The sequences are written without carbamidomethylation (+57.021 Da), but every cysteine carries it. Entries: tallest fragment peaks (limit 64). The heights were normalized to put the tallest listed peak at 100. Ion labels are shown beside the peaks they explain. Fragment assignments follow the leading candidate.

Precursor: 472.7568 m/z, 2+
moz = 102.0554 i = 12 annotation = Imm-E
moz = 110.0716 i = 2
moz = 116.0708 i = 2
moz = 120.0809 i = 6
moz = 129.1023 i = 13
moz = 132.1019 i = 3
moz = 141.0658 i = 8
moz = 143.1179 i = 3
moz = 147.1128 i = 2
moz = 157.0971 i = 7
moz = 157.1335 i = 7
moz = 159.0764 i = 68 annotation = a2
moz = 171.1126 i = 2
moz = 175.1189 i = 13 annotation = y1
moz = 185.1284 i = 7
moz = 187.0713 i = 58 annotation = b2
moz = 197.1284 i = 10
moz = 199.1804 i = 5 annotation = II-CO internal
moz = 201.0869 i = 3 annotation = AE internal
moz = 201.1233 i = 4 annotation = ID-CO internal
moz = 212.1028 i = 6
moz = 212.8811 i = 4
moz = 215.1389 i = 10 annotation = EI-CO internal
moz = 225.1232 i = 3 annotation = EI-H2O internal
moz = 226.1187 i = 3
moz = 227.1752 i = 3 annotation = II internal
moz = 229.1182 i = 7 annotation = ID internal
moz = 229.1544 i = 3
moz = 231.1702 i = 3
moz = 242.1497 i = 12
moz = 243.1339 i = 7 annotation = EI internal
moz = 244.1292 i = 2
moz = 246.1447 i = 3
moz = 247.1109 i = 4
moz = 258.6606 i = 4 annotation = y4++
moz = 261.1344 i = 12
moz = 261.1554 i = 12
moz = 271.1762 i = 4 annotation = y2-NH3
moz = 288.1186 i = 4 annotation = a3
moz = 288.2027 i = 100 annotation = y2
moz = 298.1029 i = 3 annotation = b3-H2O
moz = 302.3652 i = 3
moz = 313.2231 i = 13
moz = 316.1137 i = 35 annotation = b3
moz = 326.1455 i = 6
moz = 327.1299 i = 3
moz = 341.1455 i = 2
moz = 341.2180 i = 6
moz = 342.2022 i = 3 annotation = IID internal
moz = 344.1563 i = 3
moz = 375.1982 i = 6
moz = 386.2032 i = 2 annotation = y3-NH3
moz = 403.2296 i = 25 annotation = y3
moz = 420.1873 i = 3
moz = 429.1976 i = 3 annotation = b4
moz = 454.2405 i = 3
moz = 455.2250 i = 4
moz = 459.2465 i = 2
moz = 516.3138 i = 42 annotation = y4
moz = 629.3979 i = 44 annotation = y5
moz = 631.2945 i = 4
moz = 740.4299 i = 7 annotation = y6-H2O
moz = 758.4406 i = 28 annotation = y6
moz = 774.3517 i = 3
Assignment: DAEIIDLR
Assignment confidence: high, 99%
Formula: C40H69N11O15; Monoisotopic mass: 943.4975 Da; Error: +1.7 ppm; Explained intensity: 72%; Backbone bonds with an ion: 6 of 7; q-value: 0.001; Measured neutral mass: 943.499 Da

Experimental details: Sampled organism(s): Legionella pneumophila. Sucrose gradient membrane fractionation into 12 fractions, optional 8 M urea extraction, SDS-PAGE, in-gel trypsin/chymotrypsin digestion; Easy-nLC 1200 reversed phase 57 or 87 min gradient, Q Exactive HF data-dependent HCD. Digestion of the proteins employed trypsin. The peptide ions were fragmented by HCD.